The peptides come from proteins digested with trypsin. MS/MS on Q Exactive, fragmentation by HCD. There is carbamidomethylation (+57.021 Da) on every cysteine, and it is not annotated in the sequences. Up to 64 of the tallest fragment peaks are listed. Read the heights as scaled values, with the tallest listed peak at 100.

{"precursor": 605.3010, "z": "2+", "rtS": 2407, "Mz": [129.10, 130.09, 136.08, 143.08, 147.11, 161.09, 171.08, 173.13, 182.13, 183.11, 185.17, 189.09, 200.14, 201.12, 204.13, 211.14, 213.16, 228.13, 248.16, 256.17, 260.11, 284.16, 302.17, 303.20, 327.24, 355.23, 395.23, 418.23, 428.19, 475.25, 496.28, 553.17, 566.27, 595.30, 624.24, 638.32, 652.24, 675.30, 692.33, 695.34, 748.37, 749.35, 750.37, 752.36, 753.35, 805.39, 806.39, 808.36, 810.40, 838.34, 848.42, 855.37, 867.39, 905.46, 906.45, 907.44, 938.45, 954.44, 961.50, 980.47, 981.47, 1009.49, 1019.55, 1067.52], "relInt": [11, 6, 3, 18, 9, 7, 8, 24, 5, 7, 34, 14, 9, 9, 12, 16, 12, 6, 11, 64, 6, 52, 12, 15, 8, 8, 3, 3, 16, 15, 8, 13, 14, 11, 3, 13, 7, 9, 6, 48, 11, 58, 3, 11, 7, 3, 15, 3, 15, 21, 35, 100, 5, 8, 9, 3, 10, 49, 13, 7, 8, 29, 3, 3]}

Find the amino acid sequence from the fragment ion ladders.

Precursor record: m/z 605.3010 | charge 2+ | neutral mass 1208.587 Da.

y series, C-terminal residue first, counted from water plus a proton (19.018):
y1 147.11: +128.09 = K
y2 204.13: +57.02 = G
y3 303.20: +99.07 = V
y4 418.23: +115.03 = D
y5 475.25: +57.02 = G
y6 638.32: +163.07 = Y
y7 695.34: +57.02 = G
y8 855.37: +160.03 = C(+57.02)
y9 954.44: +99.07 = V
y10 1067.52: +113.08 = L/I
From the final y ion to the whole peptide (MH+): 142.07 = a mass that would fit A + A

b-ion series, N-terminus onward, starting at 1.007 (a proton):
b2 143.08: +142.07 = a mass that would fit A + A
b3 256.17: +113.09 = L/I
b4 355.23: +99.06 = V

Partial sequence: [142.07 Da]LVCGYGDVGK. L is written for L/I.

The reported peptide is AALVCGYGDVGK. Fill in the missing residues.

AA weighs 142.074, for the gap of 142.07.
Total: 1208.586 Da calculated, 1208.587 Da from the precursor.

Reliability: almost certain, 99%
Peak labels: y8+ (855.37), b3+ (256.17), y9+ (954.44), y7+ (695.34), int(LV-CO) (185.17), y8-NH3+ (838.34), b2+ (143.08), y8++ (428.19), y3+ (303.20), y5+ (475.25), y6+ (638.32), int(LV) (213.16), y2+ (204.13), y1-H2O+ (129.10), y1+ (147.11), a4+ (327.24), b4+ (355.23), int(VC) (260.11), y1-NH3+ (130.09), imm(Y) (136.08), y10+ (1067.52), y4+ (418.23)